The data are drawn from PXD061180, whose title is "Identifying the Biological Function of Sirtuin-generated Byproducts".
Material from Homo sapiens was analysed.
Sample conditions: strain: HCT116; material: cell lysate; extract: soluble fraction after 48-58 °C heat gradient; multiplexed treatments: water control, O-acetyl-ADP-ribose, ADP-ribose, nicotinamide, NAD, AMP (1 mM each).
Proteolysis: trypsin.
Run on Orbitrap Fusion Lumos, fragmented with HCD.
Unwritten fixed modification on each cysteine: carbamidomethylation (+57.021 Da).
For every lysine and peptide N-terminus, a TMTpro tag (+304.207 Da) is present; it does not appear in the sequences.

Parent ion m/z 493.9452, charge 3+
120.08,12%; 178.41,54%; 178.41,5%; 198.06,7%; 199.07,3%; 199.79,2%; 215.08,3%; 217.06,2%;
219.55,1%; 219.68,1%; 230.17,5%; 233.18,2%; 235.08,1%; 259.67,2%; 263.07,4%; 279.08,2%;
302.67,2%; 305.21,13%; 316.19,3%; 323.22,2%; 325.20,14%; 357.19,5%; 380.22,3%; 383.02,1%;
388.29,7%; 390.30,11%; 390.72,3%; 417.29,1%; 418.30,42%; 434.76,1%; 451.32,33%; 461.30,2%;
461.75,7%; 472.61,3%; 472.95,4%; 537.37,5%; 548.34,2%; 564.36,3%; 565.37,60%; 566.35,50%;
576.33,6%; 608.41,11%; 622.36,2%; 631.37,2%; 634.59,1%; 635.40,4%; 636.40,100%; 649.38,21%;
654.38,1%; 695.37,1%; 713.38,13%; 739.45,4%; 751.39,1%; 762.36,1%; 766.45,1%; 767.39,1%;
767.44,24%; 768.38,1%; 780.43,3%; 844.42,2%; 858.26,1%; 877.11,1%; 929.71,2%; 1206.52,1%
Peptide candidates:
1) IFAMM[+15.9949]DK (prob. 0.99)
Modified residues: oxidation on M5
Formula: C54[13C]14H112N10[15N]4O17S2
Calculated mass: 1478.8122 Da
Share of listed intensity explained: 74%
Backbone bonds with an ion: 6 of 6
From protein: Neuronal calcium sensor 1 (NCS1, P62166)
Organism: Homo sapiens
Assigned peaks:
120.08,12% (imm(F)); 178.41,54% (none); 178.41,5% (none); 198.06,7% (none); 199.07,3% (none); 199.79,2% (none); 215.08,3% (none); 217.06,2% (none);
219.55,1% (none); 219.68,1% (none); 230.17,5% (none); 233.18,2% (none); 235.08,1% (int. M[+15.9949]D-CO); 259.67,2% (none); 263.07,4% (int. M[+15.9949]D); 279.08,2% (int. MM[+15.9949]);
302.67,2% (none); 305.21,13% (whole tag); 316.19,3% (none); 323.22,2% (none); 325.20,14% (y3-CH4SO++); 357.19,5% (y3++); 380.22,3% (none); 383.02,1% (none);
388.29,7% (none); 390.30,11% (a1+); 390.72,3% (none); 417.29,1% (none); 418.30,42% (b1+); 434.76,1% (none); 451.32,33% (y1+); 461.30,2% (none);
461.75,7% (none); 472.61,3% (prec-CH4SO+++); 472.95,4% (prec-CH4SO+++ 13C); 537.37,5% (a2+); 548.34,2% (y2-H2O+); 564.36,3% (none); 565.37,60% (b2+); 566.35,50% (y2+);
576.33,6% (none); 608.41,11% (a3+); 622.36,2% (none); 631.37,2% (none); 634.59,1% (none); 635.40,4% (none); 636.40,100% (b3+); 649.38,21% (y3-CH4SO+);
654.38,1% (none); 695.37,1% (y3-H2O+); 713.38,13% (y3+); 739.45,4% (a4+); 751.39,1% (none); 762.36,1% (none); 766.45,1% (none); 767.39,1% (none);
767.44,24% (b4+); 768.38,1% (none); 780.43,3% (y4-CH4SO+); 844.42,2% (y4+); 858.26,1% (none); 877.11,1% (none); 929.71,2% (none); 1206.52,1% (none)